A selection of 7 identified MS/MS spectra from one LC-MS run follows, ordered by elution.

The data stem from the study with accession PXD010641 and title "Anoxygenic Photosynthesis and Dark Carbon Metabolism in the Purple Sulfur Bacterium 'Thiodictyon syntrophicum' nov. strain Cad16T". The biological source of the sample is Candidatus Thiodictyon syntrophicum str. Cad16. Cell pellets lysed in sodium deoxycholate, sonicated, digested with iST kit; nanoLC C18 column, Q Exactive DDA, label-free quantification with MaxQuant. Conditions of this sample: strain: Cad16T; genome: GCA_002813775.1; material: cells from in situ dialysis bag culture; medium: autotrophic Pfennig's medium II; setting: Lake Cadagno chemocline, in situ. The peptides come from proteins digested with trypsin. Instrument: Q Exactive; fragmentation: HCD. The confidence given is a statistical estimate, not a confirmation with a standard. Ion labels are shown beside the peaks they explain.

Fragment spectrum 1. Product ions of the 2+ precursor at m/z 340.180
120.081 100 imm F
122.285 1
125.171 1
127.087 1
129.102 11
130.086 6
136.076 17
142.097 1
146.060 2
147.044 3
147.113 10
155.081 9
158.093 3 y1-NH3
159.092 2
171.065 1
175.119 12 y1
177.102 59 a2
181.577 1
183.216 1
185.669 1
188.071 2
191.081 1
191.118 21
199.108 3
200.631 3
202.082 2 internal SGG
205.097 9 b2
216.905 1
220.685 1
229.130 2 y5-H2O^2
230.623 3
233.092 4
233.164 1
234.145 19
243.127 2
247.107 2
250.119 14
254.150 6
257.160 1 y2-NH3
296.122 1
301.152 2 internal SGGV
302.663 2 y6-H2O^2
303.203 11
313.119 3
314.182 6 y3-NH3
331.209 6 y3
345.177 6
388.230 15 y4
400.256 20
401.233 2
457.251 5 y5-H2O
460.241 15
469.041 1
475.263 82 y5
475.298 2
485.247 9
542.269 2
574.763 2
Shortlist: {"GFSGGVR": 0.90}
Elemental formula: C29H46N10O9
From protein: Large ribosomal subunit protein uL3 (rplC, A0A2K8UEY7)
Residues: 120-126
Measured neutral mass: 678.345 Da

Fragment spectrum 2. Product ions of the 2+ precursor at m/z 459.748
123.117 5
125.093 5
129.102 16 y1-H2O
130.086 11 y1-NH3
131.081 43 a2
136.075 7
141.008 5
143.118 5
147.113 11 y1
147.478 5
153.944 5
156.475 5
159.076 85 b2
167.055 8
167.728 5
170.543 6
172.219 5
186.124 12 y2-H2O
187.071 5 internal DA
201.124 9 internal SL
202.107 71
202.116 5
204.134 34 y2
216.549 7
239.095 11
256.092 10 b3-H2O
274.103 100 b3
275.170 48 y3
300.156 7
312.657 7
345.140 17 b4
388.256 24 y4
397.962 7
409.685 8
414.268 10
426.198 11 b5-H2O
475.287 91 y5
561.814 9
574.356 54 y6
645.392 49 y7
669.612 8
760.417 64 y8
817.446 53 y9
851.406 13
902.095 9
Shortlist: {"TGDAVSLAGK": 0.99}
Elemental formula: C38H67N11O15
From protein: Integration host factor subunit beta (ihfB, A0A2K8U3Q4)
Residues: 66-75
Measured neutral mass: 917.481 Da

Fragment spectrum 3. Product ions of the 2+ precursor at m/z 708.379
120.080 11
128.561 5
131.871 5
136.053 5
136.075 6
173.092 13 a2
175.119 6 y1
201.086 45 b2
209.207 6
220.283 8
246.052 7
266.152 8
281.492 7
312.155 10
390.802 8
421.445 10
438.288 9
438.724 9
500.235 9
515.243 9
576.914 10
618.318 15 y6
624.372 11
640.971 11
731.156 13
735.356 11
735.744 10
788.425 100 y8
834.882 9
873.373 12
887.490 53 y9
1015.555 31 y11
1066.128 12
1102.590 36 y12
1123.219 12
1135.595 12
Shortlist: {"AELSGAVGIETGGVR": 0.99}
Elemental formula: C59H102N18O22
From protein: Uncharacterized protein (THSYN_15405, A0A2K8U9B9)
Residues: 629-643
Measured neutral mass: 1414.743 Da

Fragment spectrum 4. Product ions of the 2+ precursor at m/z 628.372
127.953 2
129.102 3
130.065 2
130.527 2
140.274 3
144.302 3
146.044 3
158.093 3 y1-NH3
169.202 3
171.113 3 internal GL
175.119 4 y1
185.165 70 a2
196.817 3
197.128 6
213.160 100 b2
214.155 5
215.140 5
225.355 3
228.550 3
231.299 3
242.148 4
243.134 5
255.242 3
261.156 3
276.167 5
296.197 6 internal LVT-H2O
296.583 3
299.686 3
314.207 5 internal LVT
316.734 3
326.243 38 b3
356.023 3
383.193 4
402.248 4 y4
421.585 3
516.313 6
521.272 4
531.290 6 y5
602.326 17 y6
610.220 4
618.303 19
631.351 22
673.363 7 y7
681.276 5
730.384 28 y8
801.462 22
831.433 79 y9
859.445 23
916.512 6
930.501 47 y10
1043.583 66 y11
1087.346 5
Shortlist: {"IVLVTGAAEGLGR": 0.99}
Elemental formula: C55H98N16O17
From protein: YciK family oxidoreductase (THSYN_16605, A0A2K8U9Y7)
Residues: 14-26
Measured neutral mass: 1254.729 Da

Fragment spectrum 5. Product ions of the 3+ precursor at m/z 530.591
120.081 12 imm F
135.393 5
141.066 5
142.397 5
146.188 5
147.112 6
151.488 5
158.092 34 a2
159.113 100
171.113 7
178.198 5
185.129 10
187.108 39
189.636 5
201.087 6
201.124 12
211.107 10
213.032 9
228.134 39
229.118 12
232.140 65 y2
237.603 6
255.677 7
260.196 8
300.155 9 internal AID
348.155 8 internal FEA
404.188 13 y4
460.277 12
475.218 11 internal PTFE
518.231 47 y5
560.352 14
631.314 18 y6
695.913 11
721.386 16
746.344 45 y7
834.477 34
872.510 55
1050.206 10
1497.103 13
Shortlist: {"NAPTFEAIDLNGDGR": 0.90}
Elemental formula: C67H104N20O25
From protein: EF-hand domain-containing protein (THSYN_18745, A0A2K8UB38)
Residues: 174-188
Measured neutral mass: 1588.751 Da

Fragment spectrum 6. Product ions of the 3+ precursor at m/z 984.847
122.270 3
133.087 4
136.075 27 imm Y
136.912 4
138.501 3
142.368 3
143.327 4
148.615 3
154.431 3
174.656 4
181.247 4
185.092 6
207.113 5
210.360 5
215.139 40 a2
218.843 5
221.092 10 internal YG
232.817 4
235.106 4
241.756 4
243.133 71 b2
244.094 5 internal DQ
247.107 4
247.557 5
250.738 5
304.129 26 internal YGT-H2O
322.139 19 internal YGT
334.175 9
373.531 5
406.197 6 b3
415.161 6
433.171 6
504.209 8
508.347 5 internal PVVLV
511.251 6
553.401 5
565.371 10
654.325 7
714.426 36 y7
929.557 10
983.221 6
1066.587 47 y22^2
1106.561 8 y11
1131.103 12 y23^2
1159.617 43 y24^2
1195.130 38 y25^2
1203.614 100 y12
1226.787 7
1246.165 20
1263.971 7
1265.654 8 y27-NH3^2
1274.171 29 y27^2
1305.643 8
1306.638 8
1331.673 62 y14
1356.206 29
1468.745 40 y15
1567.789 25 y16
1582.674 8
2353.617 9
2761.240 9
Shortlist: {"IEYGTAGEGPVVLVVHGAPGGYDQGLGLAR": 0.90}
Elemental formula: C132H206N36O41
From protein: AB hydrolase-1 domain-containing protein (THSYN_26185, A0A2K8UG31)
Residues: 33-62
Measured neutral mass: 2951.519 Da

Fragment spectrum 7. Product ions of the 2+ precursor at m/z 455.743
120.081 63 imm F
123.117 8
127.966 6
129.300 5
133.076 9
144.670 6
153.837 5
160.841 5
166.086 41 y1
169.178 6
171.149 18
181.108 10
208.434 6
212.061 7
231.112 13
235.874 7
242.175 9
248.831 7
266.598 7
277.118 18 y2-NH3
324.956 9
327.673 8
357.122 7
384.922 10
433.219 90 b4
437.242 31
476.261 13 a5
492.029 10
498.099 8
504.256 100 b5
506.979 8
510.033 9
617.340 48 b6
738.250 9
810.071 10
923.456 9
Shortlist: {"(pyro)-QLAHALQF": 0.99}
Elemental formula: C43H63N11O11
From protein: ATP synthase subunit delta (atpH, A0A2K8UG71)
Residues: 172-179
Measured neutral mass: 909.471 Da